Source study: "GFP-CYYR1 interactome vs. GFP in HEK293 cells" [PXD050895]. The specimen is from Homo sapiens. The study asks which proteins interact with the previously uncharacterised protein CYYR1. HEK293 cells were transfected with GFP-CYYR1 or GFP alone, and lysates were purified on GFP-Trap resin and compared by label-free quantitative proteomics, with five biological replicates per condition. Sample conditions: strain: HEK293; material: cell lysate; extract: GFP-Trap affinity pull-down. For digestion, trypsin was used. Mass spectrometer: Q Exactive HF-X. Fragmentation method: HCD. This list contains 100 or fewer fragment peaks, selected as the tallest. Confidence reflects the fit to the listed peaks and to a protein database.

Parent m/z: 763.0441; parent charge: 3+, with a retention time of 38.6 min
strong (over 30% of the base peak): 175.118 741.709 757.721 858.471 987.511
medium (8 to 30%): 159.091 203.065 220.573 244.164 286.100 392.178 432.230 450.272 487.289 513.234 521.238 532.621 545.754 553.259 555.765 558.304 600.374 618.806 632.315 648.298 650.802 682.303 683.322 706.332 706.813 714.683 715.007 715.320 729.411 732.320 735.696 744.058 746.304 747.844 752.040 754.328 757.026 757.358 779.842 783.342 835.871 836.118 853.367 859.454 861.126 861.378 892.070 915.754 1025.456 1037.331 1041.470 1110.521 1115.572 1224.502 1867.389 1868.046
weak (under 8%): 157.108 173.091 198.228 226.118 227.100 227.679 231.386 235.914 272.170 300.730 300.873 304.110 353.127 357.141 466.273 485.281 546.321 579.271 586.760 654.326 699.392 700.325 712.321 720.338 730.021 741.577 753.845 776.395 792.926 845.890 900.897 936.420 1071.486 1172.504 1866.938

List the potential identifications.
RQMHETLEM(+15.99)KEEEIAQLR
Posterior probability: 99%

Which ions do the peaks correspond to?
157.11 y1-H2O
175.12 y1
392.18 b6 2+
487.29 y4
513.23 b8 2+
553.26 b4
558.30 y9 2+
586.76 b9 2+
600.37 y5
650.80 b10 2+
682.30 b5
706.33 b11-H2O 2+
706.81 b11-NH3 2+
715.32 b11 2+
729.41 y6
757.03 parent-H2O 3+
757.36 parent-NH3 3+
779.84 b12 2+
783.34 b6
835.87 b13-NH3 2+
858.47 y7
900.90 b14 2+
936.42 b15 2+
987.51 y8
1025.46 b8
1115.57 y9
1172.50 b9

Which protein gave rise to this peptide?
Golgin subfamily A member 4 (GOLGA4, Q13439), residues 371 to 388.

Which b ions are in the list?
b4, b5, b6, b8, b9, b10, b11, b12, b14 and b15.

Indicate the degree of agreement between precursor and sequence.
A theoretical m/z of 763.0438 puts the error at +0.4 ppm.